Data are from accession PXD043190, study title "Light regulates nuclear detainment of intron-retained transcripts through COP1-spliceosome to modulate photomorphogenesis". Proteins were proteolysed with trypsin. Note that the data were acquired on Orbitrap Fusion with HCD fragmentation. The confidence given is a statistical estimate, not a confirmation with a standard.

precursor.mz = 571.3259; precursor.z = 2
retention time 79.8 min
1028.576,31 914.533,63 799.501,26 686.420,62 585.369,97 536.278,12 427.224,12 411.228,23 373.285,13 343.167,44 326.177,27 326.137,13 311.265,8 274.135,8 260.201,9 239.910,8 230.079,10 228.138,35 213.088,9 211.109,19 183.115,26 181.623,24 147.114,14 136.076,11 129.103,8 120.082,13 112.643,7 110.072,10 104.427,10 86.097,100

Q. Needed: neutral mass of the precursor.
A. 1140.637 Da, the result of (m/z minus 1.00728) times 2.

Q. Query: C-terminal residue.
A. Lysine (K)

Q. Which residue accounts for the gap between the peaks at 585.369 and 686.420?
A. The gap amounts to 101.051; the matching residue is threonine (T) at residue mass 101.048.

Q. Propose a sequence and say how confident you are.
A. LNDLTPDLLK
Match confidence: 0.99

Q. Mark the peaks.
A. 86.097 is Imm-L/I; 129.103 is y1-H2O; 147.114 is y1; 211.109 is b2-NH3; 213.088 is internal PD; 228.138 is b2; 230.079 is internal ND; 260.201 is y2; 326.137 is b3-NH3; 326.177 is internal PDL; 343.167 is b3; 373.285 is y3; 427.224 is internal DLTP; 585.369 is y5; 686.420 is y6; 799.501 is y7; 914.533 is y8; 1028.576 is y9

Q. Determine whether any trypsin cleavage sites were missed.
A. No missed cleavages.

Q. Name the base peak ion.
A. m/z 86.097: Imm-L/I, the immonium ion of leucine or isoleucine.